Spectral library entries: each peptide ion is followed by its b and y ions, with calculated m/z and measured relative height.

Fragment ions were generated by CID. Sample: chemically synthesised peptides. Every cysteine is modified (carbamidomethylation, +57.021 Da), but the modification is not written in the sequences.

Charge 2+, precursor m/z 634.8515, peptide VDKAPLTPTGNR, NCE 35
	(215.10 5) <b2>
	(289.16 1) <y2>
	(323.17 1) <y6^2>
	(343.20 104) <b3>
	(346.18 4) <y3>
	(414.23 360) <b4>
	(428.24 15) <y8^2>
	(447.23 4) <y4>
	(462.26 1) <b9^2>
	(463.76 25) <y9^2>
	(511.29 60) <b5>
	(527.80 255) <y10^2>
	(544.28 130) <y5>
	(585.32 45) <y11^2>
	(624.37 25) <b6>
	(645.33 48) <y6>
	(725.42 57) <b7>
	(758.42 22) <y7>
	(822.47 2) <b8>
	(855.47 1000) <y8>
	(923.52 3) <b9>
	(926.51 236) <y9>
	(980.54 2) <b10>
	(1054.60 4) <y10>
	(1094.58 4) <b11>

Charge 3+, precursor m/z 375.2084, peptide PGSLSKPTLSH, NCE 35
	(122.06 1) <y2^2>
	(155.08 84) <b2>
	(156.08 206) <y1>
	(229.12 13) <y4^2>
	(242.11 88) <b3>
	(243.11 65) <y2>
	(277.65 1000) <y5^2>
	(285.67 49) <b6^2>
	(334.19 89) <b7^2>
	(355.20 137) <b4>
	(356.19 112) <y3>
	(385.21 43) <y7^2>
	(442.23 238) <b5>
	(457.24 159) <y4>
	(485.27 302) <y9^2>
	(513.78 892) <y10^2>
	(554.29 540) <y5>
	(570.32 208) <b6>
	(667.38 1) <b7>
	(682.39 9) <y6>
	(768.43 2) <b8>
	(769.42 23) <y7>
	(881.51 1) <b9>
	(882.50 2) <y8>

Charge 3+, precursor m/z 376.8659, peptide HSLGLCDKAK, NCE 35
	(147.11 359) <y1>
	(173.63 255) <y3^2>
	(198.11 66) <b4^2>
	(218.15 107) <y2>
	(225.10 126) <b2>
	(231.14 93) <y4^2>
	(311.15 436) <y5^2>
	(334.66 584) <b6^2>
	(338.18 352) <b3>
	(346.24 477) <y3>
	(367.70 1000) <y6^2>
	(392.18 73) <b7^2>
	(395.20 617) <b4>
	(396.21 202) <y7^2>
	(456.22 238) <b8^2>
	(461.27 490) <y4>
	(491.74 595) <b9^2>
	(496.27 555) <y9^2>
	(508.29 995) <b5>
	(621.30 423) <y5>
	(668.32 42) <b6>
	(734.39 12) <y6>
	(783.35 78) <b7>
	(791.41 33) <y7>
	(911.44 5) <b8>

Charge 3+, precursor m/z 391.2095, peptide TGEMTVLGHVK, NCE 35
	(147.11 131) <y1>
	(159.08 228) <b2>
	(192.12 24) <y3^2>
	(220.63 58) <y4^2>
	(246.18 91) <y2>
	(277.18 680) <y5^2>
	(288.12 154) <b3>
	(326.71 175) <y6^2>
	(377.23 174) <y7^2>
	(383.24 82) <y3>
	(419.16 97) <b4>
	(440.26 881) <y4>
	(442.75 380) <y8^2>
	(463.72 98) <b9^2>
	(507.28 946) <y9^2>
	(513.26 63) <b10^2>
	(520.21 299) <b5>
	(535.79 1000) <y10^2>
	(553.35 959) <y5>
	(619.28 297) <b6>
	(652.41 135) <y6>
	(753.46 70) <y7>
	(789.38 1) <b8>
	(884.50 13) <y8>
	(926.44 5) <b9>

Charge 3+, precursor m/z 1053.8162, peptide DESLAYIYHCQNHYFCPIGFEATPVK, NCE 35
	(332.11 27) <b3>
	(343.23 102) <y3>
	(396.22 11) <y7^2>
	(444.28 28) <y4>
	(445.19 36) <b4>
	(481.27 22) <y9^2>
	(515.32 69) <y5>
	(516.23 80) <b5>
	(609.81 29) <y11^2>
	(644.36 65) <y6>
	(679.29 97) <b6>
	(683.35 214) <y12^2>
	(690.80 4) <b11^2>
	(747.82 26) <b12^2>
	(791.43 47) <y7>
	(792.38 130) <b7>
	(816.35 344) <b13^2>
	(833.41 115) <y14^2>
	(848.45 217) <y8>
	(890.43 86) <y15^2>
	(897.88 532) <b14^2>
	(954.46 56) <y16^2>
	(955.44 73) <b8>
	(961.54 86) <y9>
	(971.41 462) <b15^2>
	(1034.47 274) <y17^2>
	(1058.59 145) <y10>
	(1092.50 113) <b9>
	(1103.00 542) <y18^2>
	(1184.54 1000) <y19^2>
	(1185.01 1000) <b19^2>
	(1218.62 355) <y11>
	(1252.53 45) <b10>
	(1258.54 124) <b20^2>
	(1323.06 839) <b21^2>
	(1358.13 533) <y22^2>
	(1358.58 533) <b22^2>
	(1365.69 498) <y12>
	(1380.59 67) <b11>
	(1409.11 29) <b23^2>
	(1457.63 21) <b24^2>
	(1494.63 101) <b12>
	(1507.17 26) <b25^2>
	(1522.71 12) <y25^2>
	(1528.75 169) <y13>
	(1631.69 40) <b13>
	(1665.81 15) <y14>
	(1779.85 13) <y15>
	(1794.75 6) <b14>
	(1941.82 17) <b15>

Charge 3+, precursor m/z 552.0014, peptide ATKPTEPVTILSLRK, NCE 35
	(173.09 8) <b2>
	(208.65 1) <y3^2>
	(250.15 1) <b5^2>
	(252.17 4) <y4^2>
	(301.19 19) <b3>
	(303.21 8) <y2>
	(308.71 24) <y5^2>
	(314.67 4) <b6^2>
	(363.20 29) <b7^2>
	(365.25 24) <y6^2>
	(412.73 7) <b8^2>
	(416.30 105) <y3>
	(463.25 33) <b9^2>
	(465.31 6) <y8^2>
	(499.29 8) <b5>
	(503.33 180) <y4>
	(513.84 59) <y9^2>
	(519.80 17) <b10^2>
	(576.34 8) <b11^2>
	(616.41 173) <y5>
	(619.85 26) <b12^2>
	(628.33 77) <b6>
	(628.88 77) <y11^2>
	(676.40 17) <b13^2>
	(677.41 1000) <y12^2>
	(725.38 9) <b7>
	(729.50 60) <y6>
	(741.46 85) <y13^2>
	(754.45 77) <b14^2>
	(824.45 42) <b8>
	(830.55 91) <y7>
	(925.50 33) <b9>
	(929.61 6) <y8>
	(1026.67 48) <y9>
	(1038.58 20) <b10>
	(1151.67 1) <b11>
	(1155.71 6) <y10>
	(1238.70 1) <b12>
	(1256.76 2) <y11>
	(1351.78 1) <b13>
	(1353.81 1) <y12>

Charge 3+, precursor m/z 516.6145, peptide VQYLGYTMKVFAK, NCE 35
	(147.11 1) <y1>
	(183.11 3) <y3^2>
	(218.15 2) <y2>
	(228.13 75) <b2>
	(362.21 1) <y6^2>
	(365.22 4) <y3>
	(391.20 18) <b3>
	(412.74 3) <y7^2>
	(464.29 5) <y4>
	(494.27 19) <y8^2>
	(504.28 33) <b4>
	(522.78 13) <y9^2>
	(542.78 3) <b9^2>
	(561.30 8) <b5>
	(579.32 94) <y10^2>
	(592.31 7) <b10^2>
	(592.38 7) <y5>
	(660.85 1000) <y11^2>
	(665.85 5) <b11^2>
	(701.37 31) <b12^2>
	(723.42 6) <y6>
	(724.88 107) <y12^2>
	(824.47 5) <y7>
	(825.41 4) <b7>
	(956.45 1) <b8>
	(987.53 1) <y8>
	(1044.55 3) <y9>
	(1084.55 1) <b9>

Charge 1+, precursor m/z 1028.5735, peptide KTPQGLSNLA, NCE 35
	(317.18 1) <y3>
	(327.20 3) <b3>
	(404.21 1) <y4>
	(455.26 20) <b4>
	(512.28 5) <b5>
	(517.30 6) <y5>
	(574.32 21) <y6>
	(625.37 46) <b6>
	(702.38 16) <y7>
	(712.40 49) <b7>
	(799.43 1000) <y8>
	(826.44 98) <b8>
	(900.48 160) <y9>
	(939.53 418) <b9>

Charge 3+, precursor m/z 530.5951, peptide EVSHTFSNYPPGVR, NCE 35
	(175.12 7) <y1>
	(214.63 18) <y4^2>
	(227.11 3) <b4^2>
	(229.12 8) <b2>
	(263.16 557) <y5^2>
	(274.19 2) <y2>
	(316.15 1) <b3>
	(331.21 20) <y3>
	(344.69 82) <y6^2>
	(351.17 8) <b6^2>
	(401.71 30) <y7^2>
	(428.26 439) <y4>
	(445.23 23) <y8^2>
	(451.70 233) <b8^2>
	(453.21 8) <b4>
	(518.76 303) <y9^2>
	(525.31 1000) <y5>
	(554.26 3) <b5>
	(569.29 1) <y10^2>
	(581.76 134) <b10^2>
	(630.29 2) <b11^2>
	(658.80 1) <b12^2>
	(681.33 54) <y12^2>
	(688.38 92) <y6>
	(701.33 11) <b6>
	(708.33 3) <b13^2>
	(730.87 3) <y13^2>
	(788.36 15) <b7>
	(802.42 16) <y7>
	(889.45 5) <y8>
	(902.40 91) <b8>
	(1065.46 108) <b9>

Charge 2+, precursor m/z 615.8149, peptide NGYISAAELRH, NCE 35
	(172.07 1) <b2>
	(312.18 81) <y2>
	(313.17 17) <y5^2>
	(335.14 651) <b3>
	(348.69 7) <y6^2>
	(392.21 22) <y7^2>
	(425.26 150) <y3>
	(448.22 151) <b4>
	(448.75 151) <y8^2>
	(530.28 145) <y9^2>
	(535.25 27) <b5>
	(538.28 22) <b10^2>
	(554.30 167) <y4>
	(558.79 104) <y10^2>
	(606.29 97) <b6>
	(625.34 257) <y5>
	(677.33 19) <b7>
	(696.38 247) <y6>
	(783.41 1000) <y7>
	(806.37 25) <b8>
	(896.49 580) <y8>
	(919.45 21) <b9>
	(1059.56 29) <y9>
	(1075.55 355) <b10>
	(1116.58 3) <y10>

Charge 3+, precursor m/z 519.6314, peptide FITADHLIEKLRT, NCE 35
	(195.13 1) <y3^2>
	(259.18 2) <y4^2>
	(261.16 48) <b2>
	(276.17 2) <y2>
	(323.70 1) <y5^2>
	(343.17 1) <b6^2>
	(362.21 8) <b3>
	(380.24 4) <y6^2>
	(389.25 5) <y3>
	(399.71 1) <b7^2>
	(433.24 47) <b4>
	(436.78 5) <y7^2>
	(456.25 1) <b8^2>
	(505.31 31) <y8^2>
	(517.35 1) <y4>
	(548.27 2) <b5>
	(562.82 28) <y9^2>
	(598.34 61) <y10^2>
	(641.36 5) <b11^2>
	(646.39 7) <y5>
	(648.87 1000) <y11^2>
	(685.33 1) <b6>
	(705.41 32) <y12^2>
	(719.41 1) <b12^2>
	(759.47 5) <y6>
	(798.41 2) <b7>
	(872.56 2) <y7>
	(911.50 1) <b8>
	(1009.62 1) <y8>
	(1040.54 1) <b9>
	(1124.64 1) <y9>
	(1168.64 1) <b10>

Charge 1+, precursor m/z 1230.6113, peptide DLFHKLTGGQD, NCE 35
	(376.15 1) <y4>
	(376.19 1) <b3>
	(477.19 12) <y5>
	(513.25 185) <b4>
	(590.28 34) <y6>
	(641.34 417) <b5>
	(718.37 354) <y7>
	(754.42 478) <b6>
	(855.43 688) <y8>
	(855.47 688) <b7>
	(912.49 290) <b8>
	(969.52 245) <b9>
	(1002.50 160) <y9>
	(1097.57 1000) <b10>
	(1115.58 949) <y10>